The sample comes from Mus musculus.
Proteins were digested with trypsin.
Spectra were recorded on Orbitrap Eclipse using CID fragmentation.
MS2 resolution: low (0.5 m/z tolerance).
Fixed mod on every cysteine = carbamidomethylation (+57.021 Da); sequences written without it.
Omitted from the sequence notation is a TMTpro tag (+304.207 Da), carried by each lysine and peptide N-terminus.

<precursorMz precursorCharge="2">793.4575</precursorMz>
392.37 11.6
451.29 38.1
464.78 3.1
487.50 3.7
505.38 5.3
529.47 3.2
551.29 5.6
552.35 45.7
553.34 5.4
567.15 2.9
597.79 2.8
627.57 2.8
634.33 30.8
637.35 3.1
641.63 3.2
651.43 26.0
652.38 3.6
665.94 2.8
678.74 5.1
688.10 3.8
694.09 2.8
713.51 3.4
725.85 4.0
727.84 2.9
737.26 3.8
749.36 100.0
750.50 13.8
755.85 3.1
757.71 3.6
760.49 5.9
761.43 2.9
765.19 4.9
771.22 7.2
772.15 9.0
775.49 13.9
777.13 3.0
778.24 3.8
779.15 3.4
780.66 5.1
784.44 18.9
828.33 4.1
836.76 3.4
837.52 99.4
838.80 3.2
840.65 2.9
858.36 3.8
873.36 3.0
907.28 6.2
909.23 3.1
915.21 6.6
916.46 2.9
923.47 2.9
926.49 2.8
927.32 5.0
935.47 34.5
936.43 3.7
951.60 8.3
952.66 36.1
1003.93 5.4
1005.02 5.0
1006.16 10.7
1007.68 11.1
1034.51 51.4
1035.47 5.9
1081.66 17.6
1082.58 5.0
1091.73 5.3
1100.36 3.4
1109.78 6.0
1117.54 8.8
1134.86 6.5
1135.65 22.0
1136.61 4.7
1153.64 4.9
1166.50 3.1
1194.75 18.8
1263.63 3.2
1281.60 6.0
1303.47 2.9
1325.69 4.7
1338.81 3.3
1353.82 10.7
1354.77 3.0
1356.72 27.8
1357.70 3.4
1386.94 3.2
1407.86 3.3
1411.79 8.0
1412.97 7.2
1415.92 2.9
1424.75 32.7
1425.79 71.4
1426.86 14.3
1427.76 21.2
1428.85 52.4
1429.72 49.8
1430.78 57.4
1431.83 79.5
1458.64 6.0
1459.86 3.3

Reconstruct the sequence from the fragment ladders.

Precursor record: m/z 793.4575 | charge 2+ | neutral mass 1584.900 Da.

y-ion ladder, read starting at the C-terminus, from H2O plus a proton (19.018):
y1 451.29: +432.27 = K(+304.21)
y2 552.35: +101.06 = T
y3 651.43: +99.08 = V
y4 837.52: +186.09 = W
y5 952.66: +115.14 = D
y6 1081.66: +129.00 = E
y7 1194.75: +113.09 = L/I
What is left from the last y ion to MH+: 391.16 = S with the terminal +304.21

The b series is read from the N-terminus and starts from a proton (1.007):
b1 392.37: +391.36 = S with the terminal +304.21
b2 505.38: +113.01 = L/I
b3 634.33: +128.95 = E
b4 749.36: +115.03 = D
b5 935.47: +186.11 = W
b6 1034.51: +99.04 = V
b7 1135.65: +101.14 = T
Taking water and the last b ion from MH+ leaves 432.25 = K(+304.21)

The matched peptide is SLEDWVTK, calculated mass 1584.901 Da. The ladders do not distinguish L from I.

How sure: very high, 99%
Annotation: 392.37 -> b1+, 451.29 -> y1+, 505.38 -> b2+, 552.35 -> y2+, 553.34 -> y2+ iso1, 634.33 -> b3+, 651.43 -> y3+, 652.38 -> y3+ iso1, 749.36 -> b4+, 750.50 -> b4+ iso1, 784.44 -> precursor-H2O++, 837.52 -> y4+, 935.47 -> b5+, 936.43 -> b5+ iso1, 952.66 -> y5+, 1034.51 -> b6+, 1035.47 -> b6+ iso1, 1081.66 -> y6+, 1082.58 -> y6+ iso1, 1117.54 -> b7-H2O+, 1135.65 -> b7+, 1136.61 -> b7+ iso1, 1194.75 -> y7+